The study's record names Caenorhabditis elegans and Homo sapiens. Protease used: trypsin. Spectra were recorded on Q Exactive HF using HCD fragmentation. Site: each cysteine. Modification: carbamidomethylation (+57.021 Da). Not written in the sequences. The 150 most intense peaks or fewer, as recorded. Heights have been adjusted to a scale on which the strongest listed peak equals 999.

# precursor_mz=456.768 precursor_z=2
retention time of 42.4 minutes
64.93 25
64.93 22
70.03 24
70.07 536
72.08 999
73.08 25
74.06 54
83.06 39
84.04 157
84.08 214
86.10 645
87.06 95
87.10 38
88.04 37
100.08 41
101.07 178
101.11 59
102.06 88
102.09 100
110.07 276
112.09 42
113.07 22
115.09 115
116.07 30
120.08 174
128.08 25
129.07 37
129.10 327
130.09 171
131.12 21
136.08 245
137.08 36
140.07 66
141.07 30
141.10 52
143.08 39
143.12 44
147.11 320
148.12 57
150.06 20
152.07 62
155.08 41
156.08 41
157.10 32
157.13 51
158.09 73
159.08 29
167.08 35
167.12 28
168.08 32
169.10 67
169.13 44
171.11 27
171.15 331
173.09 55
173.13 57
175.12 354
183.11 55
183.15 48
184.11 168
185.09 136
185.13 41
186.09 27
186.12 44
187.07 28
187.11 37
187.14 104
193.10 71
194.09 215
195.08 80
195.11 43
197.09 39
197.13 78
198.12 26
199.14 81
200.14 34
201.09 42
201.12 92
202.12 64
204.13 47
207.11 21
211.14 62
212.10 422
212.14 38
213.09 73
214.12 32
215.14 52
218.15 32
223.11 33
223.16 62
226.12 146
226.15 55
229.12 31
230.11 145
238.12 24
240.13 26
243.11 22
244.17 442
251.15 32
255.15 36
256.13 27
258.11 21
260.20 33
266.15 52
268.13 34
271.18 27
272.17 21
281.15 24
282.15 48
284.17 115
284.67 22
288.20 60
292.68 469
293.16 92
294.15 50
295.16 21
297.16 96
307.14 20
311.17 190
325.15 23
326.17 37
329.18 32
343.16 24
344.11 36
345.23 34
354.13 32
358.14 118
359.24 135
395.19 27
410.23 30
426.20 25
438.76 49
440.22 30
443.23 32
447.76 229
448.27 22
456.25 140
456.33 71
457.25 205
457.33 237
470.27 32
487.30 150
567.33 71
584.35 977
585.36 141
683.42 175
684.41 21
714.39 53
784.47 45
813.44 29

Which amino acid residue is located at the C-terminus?
That is arginine (R).

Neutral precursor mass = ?
911.521 Da, i.e. (m/z − 1.00728) × 2.

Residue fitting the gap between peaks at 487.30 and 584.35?
Observed 97.05, residue mass 97.05, matched to proline (P).

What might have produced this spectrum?
QTVPQALR
Conf.: confident, 99%

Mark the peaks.
70.07 immonium P, 72.08 immonium V, 73.08 immonium V 13C, 74.06 immonium T, 84.04 immonium Q-NH3, 86.10 immonium L/I, 87.10 immonium L/I 13C, 101.07 a1, 112.09 immonium R-NH3, 157.13 internal-AL-CO, 158.09 y1-NH3, 169.13 internal-VP-CO, 173.13 internal-TV-CO, 175.12 y1, 183.11 internal-TV-H2O, 185.13 internal-AL, 197.13 internal-VP, 198.12 internal-PQ-CO, 201.12 internal-TV, 202.12 a2, 212.10 b2-H2O, 213.09 b2-NH3, 226.12 internal-PQ, 230.11 b2, 271.18 y2-NH3, 284.17 y5-NH3^2, 284.67 y5-NH3^2 13C, 288.20 y2, 292.68 y5^2, 297.16 internal-PQA, 311.17 b3-H2O, 329.18 b3, 359.24 y3, 447.76 parent-H2O^2, 448.27 parent-H2O^2 13C, 470.27 y4-NH3, 487.30 y4, 567.33 y5-NH3, 584.35 y5, 585.36 y5 13C, 683.42 y6, 784.47 y7